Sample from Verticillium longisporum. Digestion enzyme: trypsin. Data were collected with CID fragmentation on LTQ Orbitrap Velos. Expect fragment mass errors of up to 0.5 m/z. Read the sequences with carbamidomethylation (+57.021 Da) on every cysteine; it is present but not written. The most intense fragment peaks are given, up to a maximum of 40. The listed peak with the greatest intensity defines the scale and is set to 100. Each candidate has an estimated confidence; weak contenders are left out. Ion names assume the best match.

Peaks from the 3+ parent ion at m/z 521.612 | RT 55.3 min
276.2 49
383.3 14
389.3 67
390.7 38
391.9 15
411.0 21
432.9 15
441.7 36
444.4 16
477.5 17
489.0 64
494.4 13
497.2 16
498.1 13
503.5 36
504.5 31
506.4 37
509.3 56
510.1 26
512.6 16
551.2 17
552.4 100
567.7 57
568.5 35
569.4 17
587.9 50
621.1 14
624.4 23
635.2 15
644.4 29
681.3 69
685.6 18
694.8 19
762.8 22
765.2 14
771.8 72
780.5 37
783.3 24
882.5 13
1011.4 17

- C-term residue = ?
  Residue: arginine (R).

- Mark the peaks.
  276.2 (y(2) +TR), 389.3 (y(3) +I), 552.4 (y(4) +Y), 681.3 (y(5) +E), 780.5 (y(6) +V), 390.7 (y(6)^2), 489.0 (y(8)^2 +PV), 567.7 (y(10)^2 +SA), 624.4 (y(11)^2 +I), 783.3 (b(7)), 882.5 (b(8) +V), 441.7 (b(8)^2), 1011.4 (b(9) +E), 506.4 (b(9)^2), 587.9 (b(10)^2 +Y), 644.4 (b(11)^2 +I), 694.8 (b(12)^2 +T), 383.3 (b(7)-H2O^2), 432.9 (b(8)-H2O^2), 497.2 (b(9)-H2O^2)

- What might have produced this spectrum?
  EWISAPVVEYITR (confidence 99%)

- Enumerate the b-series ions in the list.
  b7, b8, b9, b10, b11 and b12.

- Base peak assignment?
  The ion y(4) gives the peak at m/z 552.4; it corresponds to the last 4 residues (YITR), charge 1+.

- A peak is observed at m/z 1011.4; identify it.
  The m/z 1011.4 peak is b(9), meaning the first 9 residues (EWISAPVVE), charge 1+.